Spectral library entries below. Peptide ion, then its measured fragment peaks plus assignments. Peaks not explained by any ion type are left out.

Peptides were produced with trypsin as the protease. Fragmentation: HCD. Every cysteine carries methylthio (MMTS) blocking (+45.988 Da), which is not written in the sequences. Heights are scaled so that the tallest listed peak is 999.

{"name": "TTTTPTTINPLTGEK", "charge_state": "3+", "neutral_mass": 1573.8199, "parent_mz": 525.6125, "peaks": [[129.102, 76, "y1-H2O+"], [130.086, 231, "y1-NH3+"], [147.113, 75, "y1+"], [175.107, 343, "a2+"], [185.092, 123, "b2-H2O+"], [199.107, 91, "int. TP"], [203.102, 305, "b2+"], [228.134, 72, "int. IN"], [282.144, 195, "int. TTP-H2O"], [286.139, 103, "b3-H2O+"], [300.154, 64, "int. TTP"], [322.684, 219, "y6++"], [333.176, 120, "y3+"], [387.187, 189, "b4-H2O+"], [405.197, 82, "b4+"], [434.224, 345, "y4+"], [484.240, 68, "b5-H2O+"], [498.256, 75, "int. PLTGE"], [547.308, 127, "y5+"], [585.285, 98, "b6-H2O+"], [585.821, 72, "y11++"], [644.360, 999, "y6+"], [686.336, 163, "b7-H2O+"], [741.377, 66, "y7-NH3+"], [758.403, 561, "y7+"], [871.488, 87, "y8+"], [972.534, 93, "y9+"]]}
Match confidence: 0.99